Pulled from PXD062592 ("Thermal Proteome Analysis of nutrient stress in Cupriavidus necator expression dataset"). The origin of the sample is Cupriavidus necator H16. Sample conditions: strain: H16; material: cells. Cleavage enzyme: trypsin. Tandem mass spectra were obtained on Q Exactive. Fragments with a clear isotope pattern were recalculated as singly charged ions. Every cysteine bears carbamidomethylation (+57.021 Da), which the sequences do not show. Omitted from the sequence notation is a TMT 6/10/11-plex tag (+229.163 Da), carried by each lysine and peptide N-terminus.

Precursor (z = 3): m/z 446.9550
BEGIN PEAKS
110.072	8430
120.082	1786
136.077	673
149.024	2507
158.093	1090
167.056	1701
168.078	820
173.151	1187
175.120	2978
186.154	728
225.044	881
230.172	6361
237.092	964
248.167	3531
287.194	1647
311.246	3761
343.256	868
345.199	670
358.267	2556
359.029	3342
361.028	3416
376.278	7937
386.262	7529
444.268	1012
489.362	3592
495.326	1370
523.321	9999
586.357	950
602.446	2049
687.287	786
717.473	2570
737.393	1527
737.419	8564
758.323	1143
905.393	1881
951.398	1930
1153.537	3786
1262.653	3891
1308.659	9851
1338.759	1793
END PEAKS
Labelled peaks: 376.278 [y(1) +K], 489.362 [y(2) +I], 602.446 [y(3) +L], 717.473 [y(4) +D], 287.194 [b(1) +G], 386.262 [b(2) +V], 523.321 [b(3) +H], 737.419 [b(5) +VD], 358.267 [a(2)], 495.326 [a(3)], 110.072 [imm. H], 230.172 [cleaved tag]
Ranking:
1. GVHVDLIK | near certain, 99%
Chemical formula: C56[13C]8H109N13[15N]2O15; Monoisotopic mass: 1337.8437 Da; Error: -0.4 ppm; Bonds covered: 7 of 7; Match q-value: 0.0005; Protein match: ATP phosphoribosyltransferase (hisG, Q0K686); Position in protein: 143-150; Taxon: Cupriavidus necator; Measured neutral mass: 1337.843 Da; Stretches of unproven order: none